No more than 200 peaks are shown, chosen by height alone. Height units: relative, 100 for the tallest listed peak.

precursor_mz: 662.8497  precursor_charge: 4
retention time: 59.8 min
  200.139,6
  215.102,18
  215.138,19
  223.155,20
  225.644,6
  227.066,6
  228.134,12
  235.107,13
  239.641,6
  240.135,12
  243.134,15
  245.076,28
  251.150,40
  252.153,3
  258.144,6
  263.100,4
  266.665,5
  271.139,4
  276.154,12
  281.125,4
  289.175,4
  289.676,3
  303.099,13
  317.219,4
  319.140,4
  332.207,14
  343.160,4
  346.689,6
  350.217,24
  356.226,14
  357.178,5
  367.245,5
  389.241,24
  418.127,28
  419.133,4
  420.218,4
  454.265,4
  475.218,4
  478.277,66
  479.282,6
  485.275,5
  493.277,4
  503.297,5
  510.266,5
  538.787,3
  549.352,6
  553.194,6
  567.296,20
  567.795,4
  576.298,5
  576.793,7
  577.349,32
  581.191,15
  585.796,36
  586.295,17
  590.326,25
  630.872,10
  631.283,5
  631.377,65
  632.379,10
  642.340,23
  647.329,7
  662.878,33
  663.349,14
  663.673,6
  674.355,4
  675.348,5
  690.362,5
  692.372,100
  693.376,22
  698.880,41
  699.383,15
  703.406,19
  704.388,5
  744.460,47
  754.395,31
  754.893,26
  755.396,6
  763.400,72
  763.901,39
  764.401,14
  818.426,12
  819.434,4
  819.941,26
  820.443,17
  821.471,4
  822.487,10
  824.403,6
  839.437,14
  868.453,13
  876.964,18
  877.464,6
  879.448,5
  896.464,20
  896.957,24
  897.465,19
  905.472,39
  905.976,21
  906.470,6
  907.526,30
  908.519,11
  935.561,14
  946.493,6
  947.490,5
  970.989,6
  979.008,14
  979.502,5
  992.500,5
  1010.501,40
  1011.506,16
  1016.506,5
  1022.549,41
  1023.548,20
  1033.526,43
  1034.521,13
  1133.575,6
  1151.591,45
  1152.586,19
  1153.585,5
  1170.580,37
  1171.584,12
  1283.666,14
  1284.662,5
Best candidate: HLVQVDFGNIEIIHSQDLSNK(gg)K
Estimated confidence: fairly confident, 95%
Other possibilities: none
PTMs: a diglycine remnant of ubiquitin on K21
Monoisotopic mass: 2647.3718 Da
Precursor mass error: -0.8 ppm
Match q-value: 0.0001
Source protein: E3 ubiquitin-protein ligase RNF213 (Rnf213, E9Q555)
Protein's organism: Mus musculus
Annotation: 692.372: b(6)+; 763.400: y(12)++; 478.277: b(4)+; 1033.526: y(8)+; 698.880: y(11)++; 251.150: b(2)+; 1010.501: b(9)+; 763.901: y(12)++ isotope; 905.472: y(15)++; 1170.580: y(9)+; 585.796: y(9)++; 577.349: b(5)+; 754.395: y(12)-H2O++; 819.941: y(13)++; 754.893: y(12)-H2O++ isotope; 590.326: y(4)+; 896.957: y(15)-NH3++; 350.217: b(3)+; 642.340: y(10)++; 693.376: b(6)+ isotope; 905.976: y(15)++ isotope; 223.155: a(2)+; 896.464: b(8)+; 897.465: y(15)-NH3++ isotope; 215.138: IE-CO internal; 703.406: y(5)+; 215.102: VD internal; 876.964: y(14)++; 586.295: y(9)++ isotope; 820.443: y(13)++ isotope; 1011.506: b(9)+ isotope; 243.134: IE internal; 699.383: y(11)++ isotope; 1283.666: y(10)+; 839.437: b(7)+; 979.008: y(16)++; 332.207: b(3)-H2O+; 764.401: y(12)++ 2nd isotope; 1034.521: y(8)+ isotope; 235.107: DF-CO internal; 868.453: y(14)-NH3++; 228.134: VQ internal; 1171.584: y(9)+ isotope; 818.426: y(6)+; 576.793: y(9)-H2O++; 239.641: b(4)++; 346.689: b(6)++; 755.396: y(12)-H2O++ 2nd isotope; 549.352: a(5)+; 200.139: VQ-CO internal; 906.470: y(15)++ 2nd isotope; 479.282: b(4)+ isotope; 946.493: y(7)+; 877.464: y(14)++ isotope; 357.178: NIE internal; 979.502: y(16)++ isotope; 992.500: b(9)-H2O+; 1284.662: y(10)+ isotope; 675.348: b(6)-NH3+; 947.490: y(7)+ isotope; 503.297: y(3)+; 690.362: y(11)-NH3++; 1016.506: y(8)-NH3+; 674.355: b(6)-H2O+; 319.140: FGN internal; 819.434: y(6)+ isotope; 493.277: EIIH internal; 263.100: DF internal; 343.160: QVD internal; 420.218: b(7)++; 289.175: b(5)++; 252.153: b(2)+ isotope

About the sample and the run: Species sampled: Mus musculus. Sample details: material: macrophages; treatment: interleukin-4; extract: K-ε-GG ubiquitin remnant peptide enrichment. Enzymatic digestion was performed using trypsin. Precursors were fragmented using HCD; instrument: Q Exactive.